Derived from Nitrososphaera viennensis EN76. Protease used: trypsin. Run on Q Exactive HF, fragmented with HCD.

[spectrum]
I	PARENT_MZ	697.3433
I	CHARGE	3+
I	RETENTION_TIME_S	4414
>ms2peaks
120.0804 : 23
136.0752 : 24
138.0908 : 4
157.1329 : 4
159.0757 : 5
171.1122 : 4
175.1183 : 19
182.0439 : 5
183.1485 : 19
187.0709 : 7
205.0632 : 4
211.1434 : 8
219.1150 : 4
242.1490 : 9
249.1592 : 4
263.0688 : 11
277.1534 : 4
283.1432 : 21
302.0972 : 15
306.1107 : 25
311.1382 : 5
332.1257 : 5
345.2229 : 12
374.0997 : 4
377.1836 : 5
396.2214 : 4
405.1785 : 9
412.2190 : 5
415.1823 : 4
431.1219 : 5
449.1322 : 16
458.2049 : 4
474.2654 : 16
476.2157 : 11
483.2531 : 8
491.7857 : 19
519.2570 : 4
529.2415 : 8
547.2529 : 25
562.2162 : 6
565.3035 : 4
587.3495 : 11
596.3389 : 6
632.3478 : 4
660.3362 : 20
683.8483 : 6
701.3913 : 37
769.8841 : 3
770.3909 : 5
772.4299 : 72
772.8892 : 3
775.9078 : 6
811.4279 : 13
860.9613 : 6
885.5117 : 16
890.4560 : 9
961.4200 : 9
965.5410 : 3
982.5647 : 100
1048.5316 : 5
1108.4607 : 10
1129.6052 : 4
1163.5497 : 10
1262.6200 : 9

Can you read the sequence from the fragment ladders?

Precursor record: m/z 697.3433 | charge 3+ | neutral mass 2089.008 Da.

y series read C-terminus first; origin at water plus a proton (19.018):
y1 175.1183: +156.1005 = R
y3 345.2229: +170.1046 = maybe A + V, or G + L/I; order not shown
y4 474.2654: +129.0425 = E
y5 587.3495: +113.0841 = L/I
y6 701.3913: +114.0418 = N
y7 772.4299: +71.0386 = A
y8 885.5117: +113.0818 = L/I
y9 982.5647: +97.0530 = P
y10 1129.6052: +147.0405 = M(+15.99)
Interval from the last y ion to the full peptide (MH+): 960.41 = residues not identified by this step

b series (read from the N-terminus; start 1.007, a proton):
b2 159.0757: +158.0684 = maybe A + S, or G + T; order not shown
b3 306.1107: +147.0350 = M(+15.99)
b4 405.1785: +99.0678 = V
b5 476.2157: +71.0372 = A
b6 547.2529: +71.0372 = A
b7 660.3362: +113.0833 = L/I
b? 961.4200: +301.0838 = residues not identified by this step
b? 1108.4607: +147.0407 = M(+15.99)

These steps get as far as {158.0684}M(ox)VAAL{301.0838}M(ox)PLANLE{170.1046}R, leaving the gaps open. Each L may be isoleucine.

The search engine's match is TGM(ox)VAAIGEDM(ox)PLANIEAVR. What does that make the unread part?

TG accounts for the 158.0684 gap (calc. 158.069).
GED accounts for the 301.0838 gap (calc. 301.091).
AV accounts for the 170.1046 gap (calc. 170.106).
The whole peptide comes to 2089.018 Da, against 2089.008 measured.

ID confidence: 0.99
Peak annotations: {"b2": 159.0757, "internal VA": 171.1122, "y1": 175.1183, "internal PL-CO": 183.1485, "internal GE": 187.0709, "internal GM(ox)": 205.0632, "internal PL": 211.1434, "internal VAA": 242.1490, "internal DM(ox)": 263.0688, "internal GED": 302.0972, "b3": 306.1107, "y3": 345.2229, "a4": 377.1836, "internal PLAN": 396.2214, "b4": 405.1785, "b5-CH4SO": 412.2190, "internal IGED": 415.1823, "internal GEDM(ox)": 449.1322, "b5-H2O": 458.2049, "y4": 474.2654, "b5": 476.2157, "b6-CH4SO": 483.2531, "y9^2": 491.7857, "a6": 519.2570, "b6-H2O": 529.2415, "b6": 547.2529, "y10^2": 565.3035, "y5": 587.3495, "b7-CH4SO": 596.3389, "b7": 660.3362, "y6": 701.3913, "y7": 772.4299, "y8": 885.5117, "b10": 961.4200, "y9-NH3": 965.5410, "y9": 982.5647, "b11": 1108.4607, "y10": 1129.6052}